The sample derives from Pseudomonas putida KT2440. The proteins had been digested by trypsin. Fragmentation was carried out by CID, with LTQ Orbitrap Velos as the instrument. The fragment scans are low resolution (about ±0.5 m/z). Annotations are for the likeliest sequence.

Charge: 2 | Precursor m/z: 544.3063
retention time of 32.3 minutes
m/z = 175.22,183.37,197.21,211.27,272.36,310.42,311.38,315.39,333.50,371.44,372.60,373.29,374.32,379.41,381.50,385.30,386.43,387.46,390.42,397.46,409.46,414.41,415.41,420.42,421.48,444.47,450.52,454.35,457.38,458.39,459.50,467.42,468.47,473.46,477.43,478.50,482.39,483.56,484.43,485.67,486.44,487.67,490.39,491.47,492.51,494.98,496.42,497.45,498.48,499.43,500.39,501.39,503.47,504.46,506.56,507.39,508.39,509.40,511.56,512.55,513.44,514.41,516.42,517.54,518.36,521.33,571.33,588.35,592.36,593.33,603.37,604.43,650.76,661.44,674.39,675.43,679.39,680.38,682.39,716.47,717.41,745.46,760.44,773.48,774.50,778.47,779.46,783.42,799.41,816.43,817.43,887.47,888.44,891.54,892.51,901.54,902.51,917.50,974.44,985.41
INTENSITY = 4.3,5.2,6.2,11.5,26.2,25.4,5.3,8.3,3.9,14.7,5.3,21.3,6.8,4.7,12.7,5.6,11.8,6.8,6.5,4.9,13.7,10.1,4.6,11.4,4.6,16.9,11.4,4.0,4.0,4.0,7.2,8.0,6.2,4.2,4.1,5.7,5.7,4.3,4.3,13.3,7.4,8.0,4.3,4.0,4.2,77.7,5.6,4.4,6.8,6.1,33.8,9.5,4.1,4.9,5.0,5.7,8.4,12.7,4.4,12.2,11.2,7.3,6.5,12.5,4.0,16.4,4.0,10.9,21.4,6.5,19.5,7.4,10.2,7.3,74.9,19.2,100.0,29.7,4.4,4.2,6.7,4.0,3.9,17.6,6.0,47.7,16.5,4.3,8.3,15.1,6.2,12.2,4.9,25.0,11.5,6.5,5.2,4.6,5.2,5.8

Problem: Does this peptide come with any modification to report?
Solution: No, there is none to report.

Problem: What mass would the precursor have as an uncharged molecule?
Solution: That works out to 1086.598 Da: (m/z − 1.00728) × 2.

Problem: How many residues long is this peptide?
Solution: 11 amino acid residues.

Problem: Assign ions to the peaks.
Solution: 175.22 = y1, 420.42 = y4, 521.33 = y5, 592.36 = y6, 679.39 = y7, 778.47 = y8, 891.54 = y9, 494.98 = y10(2+), 197.21 = b2, 409.46 = b4, 496.42 = b5, 661.44 = y7-18, 760.44 = y8-18, 593.33 = y6 iso1, 680.38 = y7 iso1, 779.46 = y8 iso1, 892.51 = y9 iso1

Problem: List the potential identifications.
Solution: VPLVSATGSTR (confidence 0.99)

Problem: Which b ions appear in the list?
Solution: b2, b4 and b5.

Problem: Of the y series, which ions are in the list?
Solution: y1, y4, y5, y6, y7, y8, y9 and y10.

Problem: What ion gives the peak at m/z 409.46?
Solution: mz=409.46; ion=b4; description=the first 4 residues (VPLV), charge 1+